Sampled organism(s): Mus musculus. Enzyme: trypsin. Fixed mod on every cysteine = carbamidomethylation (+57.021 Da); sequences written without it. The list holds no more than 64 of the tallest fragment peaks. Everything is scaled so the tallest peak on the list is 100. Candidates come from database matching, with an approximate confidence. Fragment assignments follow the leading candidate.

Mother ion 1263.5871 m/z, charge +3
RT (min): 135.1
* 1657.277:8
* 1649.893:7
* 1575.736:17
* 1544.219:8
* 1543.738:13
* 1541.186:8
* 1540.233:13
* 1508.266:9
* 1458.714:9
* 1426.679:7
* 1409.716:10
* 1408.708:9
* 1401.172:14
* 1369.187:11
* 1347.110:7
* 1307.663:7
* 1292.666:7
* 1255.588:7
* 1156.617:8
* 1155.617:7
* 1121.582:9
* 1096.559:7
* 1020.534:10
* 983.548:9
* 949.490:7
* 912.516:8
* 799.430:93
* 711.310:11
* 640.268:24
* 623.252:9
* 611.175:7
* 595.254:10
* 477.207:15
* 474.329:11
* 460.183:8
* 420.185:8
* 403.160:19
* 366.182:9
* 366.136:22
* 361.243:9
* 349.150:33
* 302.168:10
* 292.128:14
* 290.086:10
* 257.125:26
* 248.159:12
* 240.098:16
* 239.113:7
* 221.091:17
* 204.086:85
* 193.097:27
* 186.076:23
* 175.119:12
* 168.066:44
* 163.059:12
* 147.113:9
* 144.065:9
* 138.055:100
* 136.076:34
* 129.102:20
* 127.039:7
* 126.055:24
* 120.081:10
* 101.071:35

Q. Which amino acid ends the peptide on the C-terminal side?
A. Lysine [K].

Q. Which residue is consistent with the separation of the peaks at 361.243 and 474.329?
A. Gap of 113.086 observed, consistent with residue mass 113.084 for leucine or isoleucine (L/I).

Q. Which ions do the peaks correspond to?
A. {"y1 +K": 147.113, "y2 +T": 248.159, "y3 +I": 361.243, "y4 +L": 474.329, "y9": 949.490, "y10 +A": 1020.534, "y11 +T": 1121.582, "y12 +W": 1307.663, "y13 +T": 1408.708, "y15 +LK": 1649.893, "y20++": 1096.559, "b2 +GY": 221.091, "b3 +Q": 349.150, "b4 +Q": 477.207, "b5 +Y": 640.268, "b6 +A": 711.310, "y1-H2O": 129.102, "b4-NH3": 460.183, "a2": 193.097, "internal-YQQ": 420.185, "immonium Q": 101.071, "immonium Y": 136.076, "y13 iso1": 1409.716}

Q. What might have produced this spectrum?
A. GYQQYAYDGCDYIALNEDLKTWTAADM[Oxidation]AALITK
Certainty: high

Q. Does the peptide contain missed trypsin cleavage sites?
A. Missed after K20; count 1.

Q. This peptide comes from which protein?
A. H-2 class I histocompatibility antigen, K-B alpha chain (H2-K1, P01901), residues 133 to 165 (shared; other genes: 1).